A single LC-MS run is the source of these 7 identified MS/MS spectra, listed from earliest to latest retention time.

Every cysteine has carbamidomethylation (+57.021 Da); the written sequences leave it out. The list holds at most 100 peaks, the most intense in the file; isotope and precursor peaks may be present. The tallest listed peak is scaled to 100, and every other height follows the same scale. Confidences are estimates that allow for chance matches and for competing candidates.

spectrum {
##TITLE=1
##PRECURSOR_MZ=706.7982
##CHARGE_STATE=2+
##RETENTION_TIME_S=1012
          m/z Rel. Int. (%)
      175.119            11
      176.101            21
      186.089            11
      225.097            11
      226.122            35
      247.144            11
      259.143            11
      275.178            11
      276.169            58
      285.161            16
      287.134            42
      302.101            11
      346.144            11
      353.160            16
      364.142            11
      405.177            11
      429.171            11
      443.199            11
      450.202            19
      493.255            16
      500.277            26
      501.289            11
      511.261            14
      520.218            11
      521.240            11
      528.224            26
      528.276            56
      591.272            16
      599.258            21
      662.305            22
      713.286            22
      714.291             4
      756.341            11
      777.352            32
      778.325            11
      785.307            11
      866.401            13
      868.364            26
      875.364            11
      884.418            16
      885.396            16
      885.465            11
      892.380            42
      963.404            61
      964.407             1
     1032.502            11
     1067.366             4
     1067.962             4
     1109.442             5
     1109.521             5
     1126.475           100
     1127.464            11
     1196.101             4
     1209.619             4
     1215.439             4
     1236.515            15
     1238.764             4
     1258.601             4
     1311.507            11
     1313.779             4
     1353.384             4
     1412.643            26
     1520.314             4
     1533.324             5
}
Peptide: TGQYADDAAEDTR
Conf.: 0.99
Modified residues: none | Monoisotopic mass: 1411.5852 Da | Neutral mass: 1411.582 Da
Assignments: y1 175.119, internal GQ 186.089, a3 259.143, y2 276.169, b3 287.134, internal ADD 302.101, b4 450.202, b5 521.240, y5 591.272, y6 662.305, y7 777.352, b9-H2O 875.364, y8 892.380, y9 963.404, y9 M+1 964.407, y10-NH3 1109.442, y10 1126.475, y11-H2O 1236.515

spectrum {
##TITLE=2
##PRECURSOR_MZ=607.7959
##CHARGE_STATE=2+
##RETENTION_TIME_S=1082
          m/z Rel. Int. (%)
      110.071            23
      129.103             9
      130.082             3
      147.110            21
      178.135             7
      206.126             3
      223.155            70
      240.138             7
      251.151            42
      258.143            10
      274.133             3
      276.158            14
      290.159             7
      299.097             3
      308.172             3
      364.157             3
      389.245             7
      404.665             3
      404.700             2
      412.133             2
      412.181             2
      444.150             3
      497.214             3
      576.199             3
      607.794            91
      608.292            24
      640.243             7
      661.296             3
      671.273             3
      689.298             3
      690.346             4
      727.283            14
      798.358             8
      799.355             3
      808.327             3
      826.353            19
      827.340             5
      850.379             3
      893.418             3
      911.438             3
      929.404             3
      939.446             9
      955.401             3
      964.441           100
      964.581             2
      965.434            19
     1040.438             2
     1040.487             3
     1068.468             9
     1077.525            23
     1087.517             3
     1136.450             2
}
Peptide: HIGGCDSVLEK
Conf.: 0.99
Modified residues: only the fixed ones | Monoisotopic mass: 1213.5761 Da | Neutral mass: 1213.577 Da
Assignments: imm H 110.071, y1-H2O 129.103, y1 147.110, a2 223.155, b2 251.151, y2-H2O 258.143, y2 276.158, b3-H2O 290.159, b3 308.172, y3 389.245, parent++ 607.794, parent++ M+1 608.292, b6 640.243, b7 727.283, a8 798.358, a8 M+1 799.355, b8-H2O 808.327, b8 826.353, a9 911.438, b9 939.446, y9 964.441, a10 1040.487, b10 1068.468, y10 1077.525

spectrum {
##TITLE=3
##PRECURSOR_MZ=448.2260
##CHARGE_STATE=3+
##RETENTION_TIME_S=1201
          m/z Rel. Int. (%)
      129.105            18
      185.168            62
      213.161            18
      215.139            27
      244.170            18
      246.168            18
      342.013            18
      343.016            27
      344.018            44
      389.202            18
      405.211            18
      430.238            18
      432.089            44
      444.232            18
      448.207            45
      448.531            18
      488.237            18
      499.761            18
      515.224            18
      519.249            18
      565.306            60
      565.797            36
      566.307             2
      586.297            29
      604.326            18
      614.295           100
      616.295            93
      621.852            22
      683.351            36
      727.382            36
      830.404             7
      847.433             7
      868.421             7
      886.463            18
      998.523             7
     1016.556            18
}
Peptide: VHDYVIPNEEK
Conf.: 0.90
Modified residues: none | Monoisotopic mass: 1341.6565 Da | Neutral mass: 1341.656 Da
Assignments: b4 515.224, y4 519.249, a5 586.297, b5 614.295, y5 616.295, b6 727.382

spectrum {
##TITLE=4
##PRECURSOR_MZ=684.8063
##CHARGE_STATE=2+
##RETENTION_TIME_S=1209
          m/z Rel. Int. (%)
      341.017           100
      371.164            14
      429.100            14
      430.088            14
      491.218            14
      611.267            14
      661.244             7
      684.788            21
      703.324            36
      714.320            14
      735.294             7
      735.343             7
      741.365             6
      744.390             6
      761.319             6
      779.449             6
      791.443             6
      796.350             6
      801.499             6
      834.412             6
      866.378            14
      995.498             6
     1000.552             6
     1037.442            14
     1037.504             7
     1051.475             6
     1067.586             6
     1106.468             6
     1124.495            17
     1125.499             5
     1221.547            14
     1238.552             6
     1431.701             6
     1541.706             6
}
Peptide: FPSGNYPASEGDK
Conf.: 0.90
Modified residues: none | Monoisotopic mass: 1367.5994 Da | Neutral mass: 1367.598 Da
Assignments: b4-H2O 371.164, y12++ 611.267, y7 703.324, y8 866.378, y10 1037.442, y11-H2O 1106.468, y11 1124.495, y11 M+1 1125.499, y12 1221.547

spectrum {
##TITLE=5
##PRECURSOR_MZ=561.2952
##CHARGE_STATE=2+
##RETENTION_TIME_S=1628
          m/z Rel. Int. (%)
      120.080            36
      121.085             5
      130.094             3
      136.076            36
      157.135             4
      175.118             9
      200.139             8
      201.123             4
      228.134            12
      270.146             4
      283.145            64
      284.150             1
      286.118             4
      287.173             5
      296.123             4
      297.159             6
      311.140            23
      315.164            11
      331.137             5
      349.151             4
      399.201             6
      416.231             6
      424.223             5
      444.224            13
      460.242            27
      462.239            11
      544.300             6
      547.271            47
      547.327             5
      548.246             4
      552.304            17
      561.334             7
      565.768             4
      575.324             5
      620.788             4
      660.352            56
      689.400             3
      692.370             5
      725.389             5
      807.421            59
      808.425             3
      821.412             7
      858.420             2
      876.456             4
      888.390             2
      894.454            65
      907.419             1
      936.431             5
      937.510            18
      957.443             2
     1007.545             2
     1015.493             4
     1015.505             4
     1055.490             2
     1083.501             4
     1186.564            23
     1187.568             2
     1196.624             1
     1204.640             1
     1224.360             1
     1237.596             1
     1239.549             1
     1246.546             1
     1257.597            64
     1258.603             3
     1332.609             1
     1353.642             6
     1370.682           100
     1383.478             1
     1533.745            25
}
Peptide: GGLSFISPSEK
Conf.: 0.99
Modified residues: none | Monoisotopic mass: 1120.5764 Da | Neutral mass: 1120.576 Da
Assignments: imm F 120.080, imm F M+1 121.085, a3 200.139, internal LS 201.123, b3 228.134, a4 287.173, b4-H2O 297.159, b4 315.164, b5-H2O 444.224, y4 460.242, b5 462.239, y5 547.271, a6 547.327, b6 575.324, y6 660.352, y7 807.421, y7 M+1 808.425, y8-H2O 876.456, y8 894.454, y9 1007.545

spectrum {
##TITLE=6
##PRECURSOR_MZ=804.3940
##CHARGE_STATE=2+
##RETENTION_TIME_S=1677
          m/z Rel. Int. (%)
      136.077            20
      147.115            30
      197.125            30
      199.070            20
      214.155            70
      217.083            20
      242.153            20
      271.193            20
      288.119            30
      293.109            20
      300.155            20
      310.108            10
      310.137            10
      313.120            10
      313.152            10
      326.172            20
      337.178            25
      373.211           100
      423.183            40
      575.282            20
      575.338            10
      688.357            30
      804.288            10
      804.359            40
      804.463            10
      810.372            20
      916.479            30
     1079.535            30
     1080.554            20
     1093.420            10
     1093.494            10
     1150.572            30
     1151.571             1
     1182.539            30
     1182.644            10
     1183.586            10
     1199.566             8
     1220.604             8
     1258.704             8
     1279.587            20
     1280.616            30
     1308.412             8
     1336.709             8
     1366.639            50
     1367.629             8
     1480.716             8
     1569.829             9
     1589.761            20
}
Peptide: QISEAYEVLSDPEK
Conf.: 0.99
Modified residues: none | Monoisotopic mass: 1606.7726 Da | Neutral mass: 1606.773 Da
Assignments: imm Y 136.077, y1 147.115, a2 214.155, internal SE 217.083, b2 242.153, internal SEA 288.119, y3 373.211, y5 575.282, y6 688.357, y8 916.479, y9 1079.535, y10 1150.572, y10 M+1 1151.571, y12 1366.639

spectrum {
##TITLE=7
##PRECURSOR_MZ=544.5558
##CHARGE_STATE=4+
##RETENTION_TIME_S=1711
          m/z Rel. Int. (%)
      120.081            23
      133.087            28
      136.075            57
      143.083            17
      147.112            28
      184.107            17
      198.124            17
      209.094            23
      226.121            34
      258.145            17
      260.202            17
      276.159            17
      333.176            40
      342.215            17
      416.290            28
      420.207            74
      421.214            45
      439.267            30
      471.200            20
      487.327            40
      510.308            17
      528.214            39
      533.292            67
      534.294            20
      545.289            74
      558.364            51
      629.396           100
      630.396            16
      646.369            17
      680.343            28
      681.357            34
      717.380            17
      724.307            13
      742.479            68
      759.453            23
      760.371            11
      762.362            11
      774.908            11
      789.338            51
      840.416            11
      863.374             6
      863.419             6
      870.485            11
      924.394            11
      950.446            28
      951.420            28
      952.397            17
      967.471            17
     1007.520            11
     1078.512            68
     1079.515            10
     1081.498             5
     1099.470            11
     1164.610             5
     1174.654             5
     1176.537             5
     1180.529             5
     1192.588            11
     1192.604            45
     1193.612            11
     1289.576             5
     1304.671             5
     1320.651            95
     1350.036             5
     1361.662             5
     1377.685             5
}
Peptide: NKPVASICHGQQILAAAGVLK
Conf.: 0.99
Modified residues: only the fixed ones | Monoisotopic mass: 2174.1994 Da | Neutral mass: 2174.194 Da
Assignments: y1 147.112, b2-NH3 226.121, internal VAS 258.145, y2 260.202, y4 416.290, b4 439.267, y5 487.327, b5 510.308, y6 558.364, y7 629.396, y7 M+1 630.396, b13++ 717.380, y8 742.479, b9 1007.520, b11 1192.588, b12 1320.651

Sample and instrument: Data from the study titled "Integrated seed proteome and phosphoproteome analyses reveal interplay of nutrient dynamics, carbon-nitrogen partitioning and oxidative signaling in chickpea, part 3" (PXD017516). The sample was sourced from Cicer arietinum. Phosphoproteome study of chickpea seeds across three sequential developmental phases (nutrient synthesis, accumulation and utilization), spanning the photoheterotrophic developing seed to mature and germinating seeds. TiO2-enriched phosphopeptides from each phase were analysed in triplicate. The enzyme used for digestion was trypsin. What were the spectra measured on? TripleTOF 6600.